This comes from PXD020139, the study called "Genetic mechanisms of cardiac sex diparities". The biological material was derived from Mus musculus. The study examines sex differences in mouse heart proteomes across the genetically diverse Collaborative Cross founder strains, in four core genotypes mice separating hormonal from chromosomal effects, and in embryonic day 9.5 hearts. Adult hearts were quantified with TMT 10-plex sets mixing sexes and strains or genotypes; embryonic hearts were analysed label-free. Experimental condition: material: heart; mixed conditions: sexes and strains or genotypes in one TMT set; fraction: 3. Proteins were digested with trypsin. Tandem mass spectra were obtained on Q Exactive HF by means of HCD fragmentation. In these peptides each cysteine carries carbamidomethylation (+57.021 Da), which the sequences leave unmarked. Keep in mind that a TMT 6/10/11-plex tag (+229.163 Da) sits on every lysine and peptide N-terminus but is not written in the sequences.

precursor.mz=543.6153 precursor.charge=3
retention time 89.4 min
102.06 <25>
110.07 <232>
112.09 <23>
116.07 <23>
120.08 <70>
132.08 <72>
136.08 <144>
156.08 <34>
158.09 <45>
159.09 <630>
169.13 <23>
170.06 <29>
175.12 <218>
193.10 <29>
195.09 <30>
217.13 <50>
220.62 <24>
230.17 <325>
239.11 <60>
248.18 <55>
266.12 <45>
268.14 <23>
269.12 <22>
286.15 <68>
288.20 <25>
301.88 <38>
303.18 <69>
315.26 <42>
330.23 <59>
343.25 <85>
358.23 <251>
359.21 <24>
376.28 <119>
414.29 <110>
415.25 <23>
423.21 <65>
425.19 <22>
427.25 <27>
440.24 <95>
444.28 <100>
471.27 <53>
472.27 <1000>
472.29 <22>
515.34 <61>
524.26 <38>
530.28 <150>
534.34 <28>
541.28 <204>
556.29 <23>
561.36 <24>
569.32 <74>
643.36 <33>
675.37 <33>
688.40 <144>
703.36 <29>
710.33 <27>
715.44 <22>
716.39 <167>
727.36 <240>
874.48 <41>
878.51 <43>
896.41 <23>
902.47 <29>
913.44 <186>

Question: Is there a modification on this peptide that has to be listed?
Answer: Negative.

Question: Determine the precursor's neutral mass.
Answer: M = (m/z − 1.00728) × 3 = 1627.824 Da.

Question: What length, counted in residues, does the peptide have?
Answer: Peptide length = 10 residues.

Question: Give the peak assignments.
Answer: y1 +R (175.12), y2 +Q (303.18), y3 +H (440.24), y3(2+) (220.62), y4 +T (541.28), y5 +W (727.36), y6 +W (913.44), b1 +Q (358.23), b2 +N (472.27), b3 +P (569.32), b4 +F (716.39), b5 +W (902.47), y1-NH3 (158.09), y2-NH3 (286.15), y3-NH3 (423.21), y4-NH3 (524.26), y5-NH3 (710.33), y6-NH3 (896.41), a1 (330.23), a2 (444.28), a4 (688.40), a5 (874.48), TH internal (239.11), HQ internal (266.12), WTH internal (425.19), Imm-H (110.07), Imm-R-NH3 (112.09), Imm-F (120.08), Imm-W (159.09), whole tag (230.17)

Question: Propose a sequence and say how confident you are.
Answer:
1. QNPFWWTHQR, 99%

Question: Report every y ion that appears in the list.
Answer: y1, y2, y3, y4, y5 and y6.

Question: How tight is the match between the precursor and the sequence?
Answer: A theoretical m/z of 543.6143 puts the error at +1.8 ppm.

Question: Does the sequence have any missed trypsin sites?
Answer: None were missed.